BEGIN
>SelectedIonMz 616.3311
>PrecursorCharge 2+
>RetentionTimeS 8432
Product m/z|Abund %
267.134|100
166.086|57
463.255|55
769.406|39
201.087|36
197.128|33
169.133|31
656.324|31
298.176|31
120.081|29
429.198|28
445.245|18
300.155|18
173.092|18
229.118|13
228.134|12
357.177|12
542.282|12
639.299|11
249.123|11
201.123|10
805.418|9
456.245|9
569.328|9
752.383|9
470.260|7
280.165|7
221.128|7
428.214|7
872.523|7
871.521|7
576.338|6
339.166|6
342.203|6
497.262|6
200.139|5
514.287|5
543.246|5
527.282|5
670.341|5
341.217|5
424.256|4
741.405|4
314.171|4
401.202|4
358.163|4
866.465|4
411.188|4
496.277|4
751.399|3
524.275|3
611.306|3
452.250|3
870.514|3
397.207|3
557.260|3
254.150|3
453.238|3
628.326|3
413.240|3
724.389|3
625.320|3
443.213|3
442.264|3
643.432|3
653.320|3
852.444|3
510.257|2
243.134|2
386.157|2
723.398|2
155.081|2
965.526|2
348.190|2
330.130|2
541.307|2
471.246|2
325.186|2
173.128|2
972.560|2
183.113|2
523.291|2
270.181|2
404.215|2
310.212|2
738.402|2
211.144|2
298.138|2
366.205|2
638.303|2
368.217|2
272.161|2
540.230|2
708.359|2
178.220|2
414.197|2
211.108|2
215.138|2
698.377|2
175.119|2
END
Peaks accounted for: 166.086 [y(1)], 267.134 [y(2)], 366.205 [y(3)], 463.255 [y(4)], 576.338 [y(5)], 201.087 [b(2)], 300.155 [b(3)], 429.198 [b(4)], 542.282 [b(5)], 656.324 [b(6)], 769.406 [b(7)], 866.465 [b(8)], 965.526 [b(9)], 249.123 [y(2)-H2O], 348.190 [y(3)-H2O], 445.245 [y(4)-H2O], 411.188 [b(4)-H2O], 524.275 [b(5)-H2O], 639.299 [b(6)-NH3], 751.399 [b(7)-H2O], 752.383 [b(7)-NH3], 173.092 [a(2)], 272.161 [a(3)], 401.202 [a(4)], 514.287 [a(5)], 628.326 [a(6)], 169.133 [PV-CO internal], 173.128 [VT-CO internal], 183.113 [VT-H2O internal], 197.128 [PV internal], 200.139 [IN-CO internal], 201.123 [VT internal], 211.108 [EV-H2O internal], 211.144 [IP internal], 215.138 [EI-CO internal], 228.134 [IN internal], 229.118 [EV internal], 243.134 [EI internal], 280.165 [PVT-H2O internal], 298.176 [PVT internal], 310.212 [IPV internal], 325.186 [NIP internal], 339.166 [EIN-H2O internal], 341.217 [INI internal], 342.203 [VEI internal], 357.177 [EIN internal], 358.163 [EVE internal], 424.256 [NIPV internal], 456.245 [VEIN internal], 470.260 [EINI internal], 471.246 [EVEI internal], 120.081 [immonium F]
Top hit: AEVEINIPVTF
Certainty: 99%
Runners-up: none
Modifications: none
Elemental formula: C57H90N12O18
Theoretical neutral mass: 1230.6496 Da
Mass error: -1.6 ppm
Matched intensity: 82%
Bond coverage: 9 of 10
Source protein: Retinoid isomerohydrolase (RPE65, Q16518)
Location: 516-526
Taxon: Homo sapiens
Measured neutral mass: 1230.648 Da
Peptide ends: one end was not made by the enzyme

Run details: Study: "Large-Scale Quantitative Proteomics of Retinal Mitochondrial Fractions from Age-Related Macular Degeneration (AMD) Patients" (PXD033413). Species: Homo sapiens. The sample: material: retinal pigment epithelium, organelle-enriched fraction; clinical group: early AMD (Minnesota Grading System stage 2). Proteins were proteolysed with trypsin. The spectra were recorded on Orbitrap Fusion Lumos.